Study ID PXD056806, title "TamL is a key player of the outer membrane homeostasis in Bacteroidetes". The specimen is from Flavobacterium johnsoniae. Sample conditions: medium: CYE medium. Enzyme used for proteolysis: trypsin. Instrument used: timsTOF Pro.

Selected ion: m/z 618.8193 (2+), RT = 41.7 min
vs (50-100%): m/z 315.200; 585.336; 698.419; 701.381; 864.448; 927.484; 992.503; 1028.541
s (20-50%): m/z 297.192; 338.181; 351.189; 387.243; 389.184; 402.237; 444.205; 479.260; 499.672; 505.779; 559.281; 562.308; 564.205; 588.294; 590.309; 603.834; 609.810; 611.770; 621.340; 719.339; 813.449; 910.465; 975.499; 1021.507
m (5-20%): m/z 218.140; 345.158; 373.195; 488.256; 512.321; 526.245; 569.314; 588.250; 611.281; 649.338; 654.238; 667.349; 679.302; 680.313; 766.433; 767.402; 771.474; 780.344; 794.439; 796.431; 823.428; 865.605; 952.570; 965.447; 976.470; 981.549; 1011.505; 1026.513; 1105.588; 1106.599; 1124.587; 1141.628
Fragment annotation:
| m/z | ion |
|---|---|
| 315.200 | y3 |
| 402.237 | y4 |
| 588.294 | y6 |
| 701.381 | y7 |
| 351.189 | y7^2 |
| 864.448 | y8 |
| 992.503 | y9 |
| 1105.588 | y10 |
| 373.195 | b3 |
| 649.338 | b5 |
| 297.192 | y3-H2O |
| 621.340 | a5 |
| 609.810 | p-H2O^2 |
| 1106.599 | y10 13C |
ID: MLQYIGESPAK
Probability: 0.99
Competing matches: none
Modifications: none; Molecular formula: C55H89N13O17S; Theoretical neutral mass: 1235.6220 Da; Mass error: +1.6 ppm; Explained intensity: 32%; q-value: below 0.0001; Protein: Endothelin-converting enzyme/putative endopeptidase (SAMN05444388_108136, A0A1M5RHI3); Species: Flavobacterium johnsoniae